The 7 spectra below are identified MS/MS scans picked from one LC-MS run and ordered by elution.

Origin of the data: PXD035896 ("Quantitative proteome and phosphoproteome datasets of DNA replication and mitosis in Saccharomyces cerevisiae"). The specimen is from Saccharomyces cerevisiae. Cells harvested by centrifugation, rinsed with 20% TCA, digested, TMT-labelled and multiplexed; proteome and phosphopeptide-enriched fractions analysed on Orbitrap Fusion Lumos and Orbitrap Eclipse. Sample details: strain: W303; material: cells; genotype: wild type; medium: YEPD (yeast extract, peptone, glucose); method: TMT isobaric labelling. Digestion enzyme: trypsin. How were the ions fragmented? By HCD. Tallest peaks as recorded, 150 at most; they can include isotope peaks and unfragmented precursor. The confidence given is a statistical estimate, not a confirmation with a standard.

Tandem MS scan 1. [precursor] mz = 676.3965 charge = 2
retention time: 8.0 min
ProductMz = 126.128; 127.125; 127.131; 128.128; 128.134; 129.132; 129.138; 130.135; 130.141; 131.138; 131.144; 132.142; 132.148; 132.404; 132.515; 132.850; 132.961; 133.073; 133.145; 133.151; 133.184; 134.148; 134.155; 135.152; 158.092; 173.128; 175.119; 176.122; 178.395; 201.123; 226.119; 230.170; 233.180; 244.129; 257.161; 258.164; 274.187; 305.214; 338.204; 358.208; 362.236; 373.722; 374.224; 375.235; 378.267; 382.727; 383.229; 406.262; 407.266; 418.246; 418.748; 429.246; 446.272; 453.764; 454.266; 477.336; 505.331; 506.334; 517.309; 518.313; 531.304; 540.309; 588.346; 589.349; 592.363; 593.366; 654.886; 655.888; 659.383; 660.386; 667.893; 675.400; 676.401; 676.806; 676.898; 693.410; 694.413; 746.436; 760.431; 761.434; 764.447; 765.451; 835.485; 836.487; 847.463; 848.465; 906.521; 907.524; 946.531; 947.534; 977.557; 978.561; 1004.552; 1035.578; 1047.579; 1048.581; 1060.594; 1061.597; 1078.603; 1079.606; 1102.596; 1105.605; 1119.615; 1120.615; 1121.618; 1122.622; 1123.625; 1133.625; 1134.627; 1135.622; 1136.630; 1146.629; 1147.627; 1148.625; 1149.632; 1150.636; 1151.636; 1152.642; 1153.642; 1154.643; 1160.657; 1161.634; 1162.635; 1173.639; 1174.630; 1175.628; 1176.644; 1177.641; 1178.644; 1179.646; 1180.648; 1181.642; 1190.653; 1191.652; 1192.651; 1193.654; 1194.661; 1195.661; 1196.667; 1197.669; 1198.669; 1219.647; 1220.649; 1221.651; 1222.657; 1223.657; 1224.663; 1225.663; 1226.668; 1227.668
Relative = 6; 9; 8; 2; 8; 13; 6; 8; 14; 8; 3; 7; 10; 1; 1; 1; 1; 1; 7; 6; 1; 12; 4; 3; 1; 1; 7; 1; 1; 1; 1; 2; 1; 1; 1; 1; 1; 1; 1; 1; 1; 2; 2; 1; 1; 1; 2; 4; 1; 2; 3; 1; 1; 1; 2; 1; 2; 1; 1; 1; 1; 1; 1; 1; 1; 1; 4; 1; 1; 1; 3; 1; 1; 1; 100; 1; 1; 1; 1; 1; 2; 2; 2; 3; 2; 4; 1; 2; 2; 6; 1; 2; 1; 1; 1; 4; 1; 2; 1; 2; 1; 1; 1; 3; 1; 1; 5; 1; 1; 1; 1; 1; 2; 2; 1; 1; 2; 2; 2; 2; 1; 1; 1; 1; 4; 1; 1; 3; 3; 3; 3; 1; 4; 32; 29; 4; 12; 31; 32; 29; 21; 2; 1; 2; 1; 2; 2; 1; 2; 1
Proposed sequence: [+304.2071]-TVSTAAAATVR, secure, 99%
Mods: a TMTpro tag on the N-terminus
Error: -0.5 ppm
Share of listed intensity explained: 30%
Cleavages seen: 10 of 10
Source protein: Large ribosomal subunit protein eL43A (RPL43A, P0CX25)
Position in protein: 70-80
Residues whose order the peaks leave open: none
Annotated peaks:
126.13,reporter ion
127.13,reporter ion
127.13,reporter ion
128.13,reporter ion
128.13,reporter ion
129.13,reporter ion
129.14,reporter ion
130.14,reporter ion
130.14,reporter ion
131.14,reporter ion
131.14,reporter ion
132.14,reporter ion
132.15,reporter ion
133.15,reporter ion
133.15,reporter ion
134.15,reporter ion
134.16,reporter ion
135.15,reporter ion
158.09,y1-17
175.12,y1
176.12,y1 M+1
257.16,y2-17
258.16,y2-17 M+1
274.19,y2
305.21,intact tag
358.21,y3-17
375.24,y3
378.27,a1
406.26,b1
407.27,b1 M+1
429.25,y4-17
446.27,y4
477.34,a2
505.33,b2
506.33,b2 M+1
517.31,y5
518.31,y5 M+1
588.35,y6
592.36,b3
593.37,b3 M+1
659.38,y7
676.40,precursor(2+)
693.41,b4
694.41,b4 M+1
746.44,b5-18
760.43,y8
764.45,b5
765.45,b5 M+1
835.49,b6
847.46,y9
906.52,b7
946.53,y10
977.56,b8
1060.59,b9-18
1078.60,b9

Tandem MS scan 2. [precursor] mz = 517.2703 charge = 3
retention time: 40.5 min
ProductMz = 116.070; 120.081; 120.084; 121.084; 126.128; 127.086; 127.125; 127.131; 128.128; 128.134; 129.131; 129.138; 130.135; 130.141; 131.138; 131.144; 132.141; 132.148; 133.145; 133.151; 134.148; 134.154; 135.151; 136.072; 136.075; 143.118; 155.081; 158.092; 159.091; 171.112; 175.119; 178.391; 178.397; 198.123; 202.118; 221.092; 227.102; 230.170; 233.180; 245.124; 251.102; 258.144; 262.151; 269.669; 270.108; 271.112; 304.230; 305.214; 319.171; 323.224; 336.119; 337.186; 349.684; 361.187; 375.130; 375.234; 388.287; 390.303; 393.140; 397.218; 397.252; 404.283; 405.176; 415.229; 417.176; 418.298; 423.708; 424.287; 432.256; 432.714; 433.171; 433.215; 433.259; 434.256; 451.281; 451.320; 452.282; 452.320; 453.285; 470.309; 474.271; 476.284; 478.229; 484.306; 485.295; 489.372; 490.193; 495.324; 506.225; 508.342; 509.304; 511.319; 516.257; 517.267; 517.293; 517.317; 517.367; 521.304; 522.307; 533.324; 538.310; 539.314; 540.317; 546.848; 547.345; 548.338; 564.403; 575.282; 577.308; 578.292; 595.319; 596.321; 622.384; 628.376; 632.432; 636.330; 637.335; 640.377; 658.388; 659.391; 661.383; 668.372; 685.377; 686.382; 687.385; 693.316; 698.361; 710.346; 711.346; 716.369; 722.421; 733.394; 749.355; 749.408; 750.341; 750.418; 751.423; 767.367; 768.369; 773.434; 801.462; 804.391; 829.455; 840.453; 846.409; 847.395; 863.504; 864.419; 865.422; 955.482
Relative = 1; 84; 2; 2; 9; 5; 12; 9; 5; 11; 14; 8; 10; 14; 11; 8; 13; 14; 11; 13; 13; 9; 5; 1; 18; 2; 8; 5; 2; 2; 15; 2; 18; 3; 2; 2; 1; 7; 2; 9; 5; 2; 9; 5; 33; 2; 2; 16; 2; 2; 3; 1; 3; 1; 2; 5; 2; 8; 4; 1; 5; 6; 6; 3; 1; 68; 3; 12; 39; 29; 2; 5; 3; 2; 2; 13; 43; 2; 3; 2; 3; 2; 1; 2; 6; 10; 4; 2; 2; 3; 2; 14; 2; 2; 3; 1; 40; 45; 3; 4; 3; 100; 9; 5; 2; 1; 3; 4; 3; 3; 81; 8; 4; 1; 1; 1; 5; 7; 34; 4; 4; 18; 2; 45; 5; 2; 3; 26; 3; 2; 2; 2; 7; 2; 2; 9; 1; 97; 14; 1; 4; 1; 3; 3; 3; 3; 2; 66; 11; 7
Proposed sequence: [+304.2071]-FSFPGDYGISR, secure, 99%
Mods: a TMTpro tag on the N-terminus
Error: -0.4 ppm
Share of listed intensity explained: 77%
Cleavages seen: 10 of 10
Source protein: Constitutive acid phosphatase (PHO3, P24031)
Position in protein: 48-58
Residues whose order the peaks leave open: none
Annotated peaks:
120.08,imm. F
121.08,imm. F M+1
126.13,reporter ion
127.09,PG-28 internal
127.13,reporter ion
127.13,reporter ion
128.13,reporter ion
128.13,reporter ion
129.13,reporter ion
129.14,reporter ion
130.14,reporter ion
130.14,reporter ion
131.14,reporter ion
131.14,reporter ion
132.14,reporter ion
132.15,reporter ion
133.15,reporter ion
133.15,reporter ion
134.15,reporter ion
134.15,reporter ion
135.15,reporter ion
136.08,imm. Y
143.12,GI-28 internal
155.08,PG internal
158.09,y1-17
171.11,GI internal
175.12,y1
221.09,YG internal
245.12,y2-17
258.14,GIS internal
262.15,y2
270.11,PGD internal
271.11,PGD internal M+1
305.21,intact tag
336.12,GDY internal
375.23,y3
393.14,GDYG internal
415.23,y4-17
417.18,FPGD internal
423.71,y8-18(2+)
424.29,a1
432.26,y4
432.71,y8(2+)
433.17,PGDY internal
433.22,y8(2+) M+1
452.28,b1
453.29,b1 M+1
490.19,PGDYG internal
511.32,a2
517.27,precursor(3+)
521.30,b2-18
522.31,b2-18 M+1
539.31,b2
540.32,b2 M+1
577.31,y5-18
578.29,y5-17
595.32,y5
596.32,y5 M+1
658.39,a3
659.39,a3 M+1
668.37,b3-18
686.38,b3
687.39,b3 M+1
693.32,y6-17
710.35,y6
711.35,y6 M+1
749.36,y7-18
750.34,y7-17
767.37,y7
768.37,y7 M+1
840.45,b5
846.41,y8-18
847.40,y8-17
864.42,y8
865.42,y8 M+1
955.48,b6

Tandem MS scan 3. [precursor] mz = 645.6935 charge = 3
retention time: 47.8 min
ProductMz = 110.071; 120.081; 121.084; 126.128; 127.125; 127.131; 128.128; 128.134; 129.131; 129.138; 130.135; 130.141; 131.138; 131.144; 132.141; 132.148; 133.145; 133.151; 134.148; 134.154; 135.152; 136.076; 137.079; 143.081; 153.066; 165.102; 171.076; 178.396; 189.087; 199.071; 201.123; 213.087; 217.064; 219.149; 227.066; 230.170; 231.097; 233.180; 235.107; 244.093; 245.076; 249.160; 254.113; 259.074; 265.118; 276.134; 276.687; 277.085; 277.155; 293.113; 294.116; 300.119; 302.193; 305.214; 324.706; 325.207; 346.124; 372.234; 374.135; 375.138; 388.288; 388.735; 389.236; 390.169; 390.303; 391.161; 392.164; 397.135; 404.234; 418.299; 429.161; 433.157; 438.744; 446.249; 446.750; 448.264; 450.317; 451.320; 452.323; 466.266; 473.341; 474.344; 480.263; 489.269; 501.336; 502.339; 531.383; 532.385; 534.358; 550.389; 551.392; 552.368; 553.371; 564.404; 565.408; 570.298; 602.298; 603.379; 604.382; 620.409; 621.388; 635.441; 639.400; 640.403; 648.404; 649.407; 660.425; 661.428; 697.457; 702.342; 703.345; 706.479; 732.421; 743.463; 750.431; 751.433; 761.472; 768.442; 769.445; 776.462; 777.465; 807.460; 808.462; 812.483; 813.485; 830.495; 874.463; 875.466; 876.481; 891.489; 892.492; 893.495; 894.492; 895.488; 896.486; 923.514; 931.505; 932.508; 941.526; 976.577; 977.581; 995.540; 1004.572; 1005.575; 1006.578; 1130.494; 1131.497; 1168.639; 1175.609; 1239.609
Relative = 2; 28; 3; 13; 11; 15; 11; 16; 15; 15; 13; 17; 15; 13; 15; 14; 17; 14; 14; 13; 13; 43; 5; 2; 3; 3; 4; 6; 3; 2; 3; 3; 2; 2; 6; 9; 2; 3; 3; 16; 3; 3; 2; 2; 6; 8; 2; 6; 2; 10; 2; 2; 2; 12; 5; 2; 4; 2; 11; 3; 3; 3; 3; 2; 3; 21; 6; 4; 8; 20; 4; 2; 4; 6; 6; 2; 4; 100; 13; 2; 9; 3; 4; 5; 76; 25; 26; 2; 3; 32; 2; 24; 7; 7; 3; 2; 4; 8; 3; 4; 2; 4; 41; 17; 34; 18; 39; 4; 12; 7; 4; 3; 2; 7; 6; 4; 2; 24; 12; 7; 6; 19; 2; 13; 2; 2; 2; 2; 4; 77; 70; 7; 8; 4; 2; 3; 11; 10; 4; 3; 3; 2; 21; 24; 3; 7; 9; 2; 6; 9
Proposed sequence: [+304.2071]-PVFQDLYESTK[+304.2071], secure, 99%
Mods: a TMTpro tag on the N-terminus and a TMTpro tag on K11
Error: -3.1 ppm
Share of listed intensity explained: 71%
Cleavages seen: 9 of 10
Source protein: Ketol-acid reductoisomerase, mitochondrial (ILV5, P06168)
Position in protein: 337-347
Residues whose order the peaks leave open: P1-V2
Annotated peaks:
120.08,imm. F
121.08,imm. F M+1
126.13,reporter ion
127.13,reporter ion
127.13,reporter ion
128.13,reporter ion
128.13,reporter ion
129.13,reporter ion
129.14,reporter ion
130.14,reporter ion
130.14,reporter ion
131.14,reporter ion
131.14,reporter ion
132.14,reporter ion
132.15,reporter ion
133.15,reporter ion
133.15,reporter ion
134.15,reporter ion
134.15,reporter ion
135.15,reporter ion
136.08,imm. Y
137.08,imm. Y M+1
171.08,ST-18 internal
189.09,ST internal
244.09,QD internal
249.16,LY-28 internal
265.12,YE-28 internal
276.13,FQ internal
276.69,y2(2+)
277.16,LY internal
293.11,YE internal
294.12,YE internal M+1
305.21,intact tag
391.16,FQD internal
392.16,FQD internal M+1
451.32,y1
452.32,y1 M+1
473.34,a2
474.34,a2 M+1
501.34,b2
502.34,b2 M+1
534.36,y2-18
552.37,y2
553.37,y2 M+1
620.41,a3
621.39,y3-18
639.40,y3
640.40,y3 M+1
648.40,b3
649.41,b3 M+1
750.43,y4-18
751.43,y4-18 M+1
768.44,y4
769.45,y4 M+1
776.46,b4
777.47,b4 M+1
874.46,b5-17
875.47,b5-17 M+1
891.49,b5
892.49,b5 M+1
893.50,b5 M+2
894.49,b5 M+3
931.51,y5
932.51,y5 M+1
976.58,a6
977.58,a6 M+1
1004.57,b6
1005.58,b6 M+1
1006.58,b6 M+2

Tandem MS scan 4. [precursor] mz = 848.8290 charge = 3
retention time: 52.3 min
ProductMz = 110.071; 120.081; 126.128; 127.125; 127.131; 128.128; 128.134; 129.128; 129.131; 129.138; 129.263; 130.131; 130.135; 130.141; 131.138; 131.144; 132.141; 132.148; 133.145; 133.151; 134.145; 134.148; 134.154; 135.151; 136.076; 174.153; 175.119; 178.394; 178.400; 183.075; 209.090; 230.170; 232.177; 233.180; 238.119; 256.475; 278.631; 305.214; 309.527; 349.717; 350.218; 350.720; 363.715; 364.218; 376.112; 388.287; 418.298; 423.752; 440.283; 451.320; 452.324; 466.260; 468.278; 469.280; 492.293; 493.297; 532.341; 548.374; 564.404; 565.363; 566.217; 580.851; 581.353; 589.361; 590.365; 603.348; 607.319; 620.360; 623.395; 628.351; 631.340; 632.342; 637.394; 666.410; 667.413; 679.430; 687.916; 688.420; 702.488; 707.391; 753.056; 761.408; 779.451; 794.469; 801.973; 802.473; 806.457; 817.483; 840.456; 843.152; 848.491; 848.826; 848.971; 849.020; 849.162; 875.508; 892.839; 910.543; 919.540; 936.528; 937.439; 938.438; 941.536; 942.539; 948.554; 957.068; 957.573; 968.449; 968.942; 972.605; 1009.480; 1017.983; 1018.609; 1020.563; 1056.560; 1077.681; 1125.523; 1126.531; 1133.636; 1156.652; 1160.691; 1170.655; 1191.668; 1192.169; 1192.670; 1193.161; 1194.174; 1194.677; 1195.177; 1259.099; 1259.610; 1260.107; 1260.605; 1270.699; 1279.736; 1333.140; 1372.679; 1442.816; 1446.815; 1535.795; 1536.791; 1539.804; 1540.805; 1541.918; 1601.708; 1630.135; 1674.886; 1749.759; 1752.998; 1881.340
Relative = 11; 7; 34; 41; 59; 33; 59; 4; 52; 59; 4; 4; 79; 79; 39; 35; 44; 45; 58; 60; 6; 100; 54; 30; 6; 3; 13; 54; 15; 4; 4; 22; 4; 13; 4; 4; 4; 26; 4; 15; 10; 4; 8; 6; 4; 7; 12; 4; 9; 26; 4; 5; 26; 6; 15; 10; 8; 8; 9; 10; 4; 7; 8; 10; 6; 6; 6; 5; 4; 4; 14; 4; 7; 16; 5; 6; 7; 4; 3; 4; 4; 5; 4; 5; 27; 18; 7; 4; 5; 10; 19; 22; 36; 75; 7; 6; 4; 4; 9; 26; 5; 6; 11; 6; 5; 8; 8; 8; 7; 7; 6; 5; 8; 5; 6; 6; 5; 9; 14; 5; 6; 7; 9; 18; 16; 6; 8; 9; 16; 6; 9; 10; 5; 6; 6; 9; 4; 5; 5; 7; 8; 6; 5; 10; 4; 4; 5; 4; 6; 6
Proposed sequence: [+304.2071]-YYPK[+304.2071]LTLDFQTNK[+304.2071] as its M+1 isotope, secure, 99%
Mods: a TMTpro tag on the N-terminus, a TMTpro tag on K4 and a TMTpro tag on K13
Share of listed intensity explained: 62%
Cleavages seen: 11 of 12
Residues whose order the peaks leave open: P3-K4
Annotated peaks:
120.08,imm. F
126.13,reporter ion
127.13,reporter ion
127.13,reporter ion
128.13,reporter ion
128.13,reporter ion
129.13,reporter ion
129.13,reporter ion
129.14,reporter ion
130.13,reporter ion
130.14,reporter ion
130.14,reporter ion
131.14,reporter ion
131.14,reporter ion
132.14,reporter ion
132.15,reporter ion
133.15,reporter ion
133.15,reporter ion
134.15,reporter ion
134.15,reporter ion
134.15,reporter ion
135.15,reporter ion
136.08,imm. Y
305.21,intact tag
440.28,a1
451.32,y1
452.32,y1 M+1
468.28,b1
469.28,b1 M+1
565.36,y2
580.85,b4(2+)
581.35,b4(2+) M+1
603.35,a2
631.34,b2
632.34,b2 M+1
637.39,b5(2+)
666.41,y3
667.41,y3 M+1
687.92,b6(2+)
688.42,b6(2+) M+1
794.47,y4
801.97,b8(2+)
802.47,b8(2+) M+1
848.49,precursor(3+)
848.83,precursor(3+) M+1
849.16,precursor(3+) M+2
875.51,b9(2+)
941.54,y5
942.54,y5 M+1
948.55,y11-17(2+)
957.07,y11(2+)
957.57,y11(2+) M+1
972.61,PK[+304.2071]LTLD internal
1056.56,y6
1160.69,b4
1270.70,y8

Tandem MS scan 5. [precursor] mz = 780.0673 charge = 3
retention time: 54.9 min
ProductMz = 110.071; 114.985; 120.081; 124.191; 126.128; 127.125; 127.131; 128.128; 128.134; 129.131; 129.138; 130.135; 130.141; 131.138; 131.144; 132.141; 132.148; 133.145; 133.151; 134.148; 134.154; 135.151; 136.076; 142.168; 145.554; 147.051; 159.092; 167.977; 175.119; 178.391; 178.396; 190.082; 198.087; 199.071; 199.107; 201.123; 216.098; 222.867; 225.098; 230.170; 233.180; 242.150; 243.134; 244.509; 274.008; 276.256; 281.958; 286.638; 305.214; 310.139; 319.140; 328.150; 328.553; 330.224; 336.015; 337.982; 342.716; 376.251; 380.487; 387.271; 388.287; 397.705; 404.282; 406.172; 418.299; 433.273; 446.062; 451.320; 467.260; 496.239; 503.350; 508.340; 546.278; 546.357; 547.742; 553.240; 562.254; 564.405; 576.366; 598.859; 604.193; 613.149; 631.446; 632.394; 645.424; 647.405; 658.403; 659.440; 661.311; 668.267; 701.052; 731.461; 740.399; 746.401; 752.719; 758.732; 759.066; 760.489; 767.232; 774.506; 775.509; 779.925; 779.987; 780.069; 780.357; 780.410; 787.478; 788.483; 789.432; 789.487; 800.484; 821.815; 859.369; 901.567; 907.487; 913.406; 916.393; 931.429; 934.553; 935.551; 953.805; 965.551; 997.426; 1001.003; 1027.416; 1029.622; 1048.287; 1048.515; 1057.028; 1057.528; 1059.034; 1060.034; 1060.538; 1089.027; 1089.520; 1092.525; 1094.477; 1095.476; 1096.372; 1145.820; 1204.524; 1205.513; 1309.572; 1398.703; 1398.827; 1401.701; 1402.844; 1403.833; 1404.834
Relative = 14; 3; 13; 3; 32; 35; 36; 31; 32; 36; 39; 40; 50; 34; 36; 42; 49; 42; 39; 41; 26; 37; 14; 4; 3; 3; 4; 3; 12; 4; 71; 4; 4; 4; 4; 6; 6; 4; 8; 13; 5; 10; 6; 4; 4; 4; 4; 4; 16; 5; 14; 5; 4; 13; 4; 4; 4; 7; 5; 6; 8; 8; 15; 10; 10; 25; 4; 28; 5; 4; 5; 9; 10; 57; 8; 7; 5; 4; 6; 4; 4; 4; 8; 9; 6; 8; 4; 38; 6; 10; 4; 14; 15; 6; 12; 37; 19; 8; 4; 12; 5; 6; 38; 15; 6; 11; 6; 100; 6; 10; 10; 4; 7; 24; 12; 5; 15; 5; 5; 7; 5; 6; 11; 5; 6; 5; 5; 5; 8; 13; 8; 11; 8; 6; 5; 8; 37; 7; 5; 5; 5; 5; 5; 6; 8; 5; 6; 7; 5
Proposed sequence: [+304.2071]-QLLELQSQPTEVDFSHY, secure, 99%
Mods: a TMTpro tag on the N-terminus
Error: -0.5 ppm
Share of listed intensity explained: 59%
Cleavages seen: 12 of 16
Source protein: ATP synthase subunit d, mitochondrial (ATP7, P30902)
Position in protein: 43-59
Residues whose order the peaks leave open: S7-Q8, T10-V12, H16-Y17
Annotated peaks:
110.07,imm. H
120.08,imm. F
126.13,reporter ion
127.13,reporter ion
127.13,reporter ion
128.13,reporter ion
128.13,reporter ion
129.13,reporter ion
129.14,reporter ion
130.14,reporter ion
130.14,reporter ion
131.14,reporter ion
131.14,reporter ion
132.14,reporter ion
132.15,reporter ion
133.15,reporter ion
133.15,reporter ion
134.15,reporter ion
134.15,reporter ion
135.15,reporter ion
136.08,imm. Y
305.21,intact tag
310.14,PTE-18 internal
319.14,y2
328.15,PTE internal
406.17,y3
433.27,b1
546.36,b2
547.74,y9(2+)
553.24,y4
631.45,a3
659.44,b3
668.27,y5
760.49,a4
780.07,precursor(3+)
780.41,precursor(3+) M+1
788.48,b4
789.49,b4 M+1
901.57,b5
997.43,y8
1029.62,b6
1094.48,y9
1095.48,y9 M+1
1204.52,y10-18
1205.51,y10-17
1309.57,y11

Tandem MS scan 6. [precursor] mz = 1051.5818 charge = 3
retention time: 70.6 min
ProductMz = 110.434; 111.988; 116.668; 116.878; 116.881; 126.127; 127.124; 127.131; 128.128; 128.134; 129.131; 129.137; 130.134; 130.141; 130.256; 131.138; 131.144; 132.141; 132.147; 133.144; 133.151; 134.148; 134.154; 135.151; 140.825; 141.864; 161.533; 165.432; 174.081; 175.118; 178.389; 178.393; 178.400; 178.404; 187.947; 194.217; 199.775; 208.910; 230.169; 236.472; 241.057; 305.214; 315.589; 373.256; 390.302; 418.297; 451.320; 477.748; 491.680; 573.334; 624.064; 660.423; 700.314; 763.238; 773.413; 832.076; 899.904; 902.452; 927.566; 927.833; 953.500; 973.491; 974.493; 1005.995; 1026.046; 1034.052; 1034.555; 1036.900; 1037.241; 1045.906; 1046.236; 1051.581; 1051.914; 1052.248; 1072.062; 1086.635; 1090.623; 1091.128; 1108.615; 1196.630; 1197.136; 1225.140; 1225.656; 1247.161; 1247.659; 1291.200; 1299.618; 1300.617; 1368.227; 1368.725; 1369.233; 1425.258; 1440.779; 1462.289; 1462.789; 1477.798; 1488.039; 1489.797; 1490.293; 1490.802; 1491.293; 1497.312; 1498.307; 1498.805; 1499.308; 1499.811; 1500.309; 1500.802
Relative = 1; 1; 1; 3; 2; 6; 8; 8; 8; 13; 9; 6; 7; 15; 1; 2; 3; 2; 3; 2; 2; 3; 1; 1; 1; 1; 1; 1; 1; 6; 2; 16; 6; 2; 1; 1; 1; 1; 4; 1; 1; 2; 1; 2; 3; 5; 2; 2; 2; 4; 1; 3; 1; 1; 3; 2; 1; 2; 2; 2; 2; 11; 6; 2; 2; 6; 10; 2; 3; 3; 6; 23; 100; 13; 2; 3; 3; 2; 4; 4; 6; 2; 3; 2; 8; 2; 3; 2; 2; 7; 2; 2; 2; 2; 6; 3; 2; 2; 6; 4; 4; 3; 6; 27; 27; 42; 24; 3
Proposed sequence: [+304.2071]-LLETPIDLSLK[+304.2071]PNDAEAEAEVVR and a sodium ion in place of a proton (+21.982 Da), position not fixed by the fragments, probable, 90%
Source protein: Pyruvate decarboxylase isozyme 2 (PDC5, P16467)
Position in protein: 180-202
Annotated peaks:
126.13,reporter ion
127.12,reporter ion
127.13,reporter ion
128.13,reporter ion
128.13,reporter ion
129.13,reporter ion
129.14,reporter ion
130.13,reporter ion
130.14,reporter ion
131.14,reporter ion
131.14,reporter ion
132.14,reporter ion
132.15,reporter ion
133.14,reporter ion
133.15,reporter ion
134.15,reporter ion
134.15,reporter ion
135.15,reporter ion
175.12,y1
305.21,intact tag
373.26,y3
390.30,a1
418.30,b1
573.33,y5
660.42,b3
773.41,y7
902.45,y8
927.57,b11(2+)
973.49,y9
974.49,y9 M+1
1045.91,precursor-17(3+)
1046.24,precursor-17(3+) M+1
1051.58,precursor(3+)
1090.62,b14(2+)
1091.13,b14(2+) M+1
1108.62,b7
1196.63,y19(2+)
1197.14,y19(2+) M+1
1247.16,y20(2+)
1299.62,y12
1300.62,y12 M+1
1368.23,y22(2+)
1368.73,y22(2+) M+1
1369.23,y22(2+) M+2
1489.80,b22(2+)
1490.29,b22(2+) M+1
1490.80,b22(2+) M+2
1491.29,b22(2+) M+3

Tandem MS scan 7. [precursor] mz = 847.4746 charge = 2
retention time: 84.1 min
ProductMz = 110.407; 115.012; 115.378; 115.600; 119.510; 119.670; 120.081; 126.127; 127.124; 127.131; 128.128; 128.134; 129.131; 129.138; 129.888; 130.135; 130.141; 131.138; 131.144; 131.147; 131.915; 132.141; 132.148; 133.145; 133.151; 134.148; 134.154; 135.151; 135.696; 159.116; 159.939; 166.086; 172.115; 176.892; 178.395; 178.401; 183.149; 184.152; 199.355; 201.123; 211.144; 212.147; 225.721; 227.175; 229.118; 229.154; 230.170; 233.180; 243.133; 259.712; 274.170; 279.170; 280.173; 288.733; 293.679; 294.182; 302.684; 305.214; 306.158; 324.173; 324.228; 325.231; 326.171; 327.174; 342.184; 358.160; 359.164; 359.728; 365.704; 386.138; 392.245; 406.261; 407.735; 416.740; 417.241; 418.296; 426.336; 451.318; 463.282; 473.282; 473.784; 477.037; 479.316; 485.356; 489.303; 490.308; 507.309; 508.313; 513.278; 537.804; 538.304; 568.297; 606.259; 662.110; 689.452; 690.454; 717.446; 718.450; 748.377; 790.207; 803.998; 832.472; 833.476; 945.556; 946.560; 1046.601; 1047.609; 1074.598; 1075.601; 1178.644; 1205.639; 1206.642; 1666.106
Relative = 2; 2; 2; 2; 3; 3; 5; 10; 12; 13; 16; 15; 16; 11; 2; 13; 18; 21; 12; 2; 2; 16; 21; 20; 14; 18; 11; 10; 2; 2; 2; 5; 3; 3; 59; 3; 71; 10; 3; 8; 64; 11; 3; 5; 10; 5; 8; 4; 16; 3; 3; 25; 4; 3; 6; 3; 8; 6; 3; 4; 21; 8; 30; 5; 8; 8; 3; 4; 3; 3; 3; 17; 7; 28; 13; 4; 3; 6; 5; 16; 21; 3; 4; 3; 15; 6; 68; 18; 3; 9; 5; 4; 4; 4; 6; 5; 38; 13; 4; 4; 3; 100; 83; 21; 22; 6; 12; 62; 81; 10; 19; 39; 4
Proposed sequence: [+304.2071]-TTPIDLEMPILF, secure, 99%
Mods: a TMTpro tag on the N-terminus
Error: +0.8 ppm
Share of listed intensity explained: 64%
Cleavages seen: 9 of 11
Source protein: Phosphoribosylformylglycinamidine synthase (ADE6, P38972)
Position in protein: 635-646
Residues whose order the peaks leave open: P3-I4, P9-I10
Annotated peaks:
120.08,imm. F
126.13,reporter ion
127.12,reporter ion
127.13,reporter ion
128.13,reporter ion
128.13,reporter ion
129.13,reporter ion
129.14,reporter ion
130.14,reporter ion
130.14,reporter ion
131.14,reporter ion
131.14,reporter ion
131.15,reporter ion
132.14,reporter ion
132.15,reporter ion
133.15,reporter ion
133.15,reporter ion
134.15,reporter ion
134.15,reporter ion
135.15,reporter ion
166.09,y1
279.17,y2
280.17,y2 M+1
305.21,intact tag
324.23,PIL internal
325.23,PIL internal M+1
326.17,PID internal
327.17,PID internal M+1
342.18,MPI internal
358.16,DLE internal
359.16,DLE internal M+1
406.26,b1
479.32,a2
489.30,y4
490.31,y4 M+1
507.31,b2
508.31,b2 M+1
568.30,PIDLE internal
689.45,a4
690.45,a4 M+1
717.45,b4
718.45,b4 M+1
832.47,b5
833.48,b5 M+1
945.56,b6
946.56,b6 M+1
1046.60,a7
1074.60,b7
1075.60,b7 M+1
1205.64,b8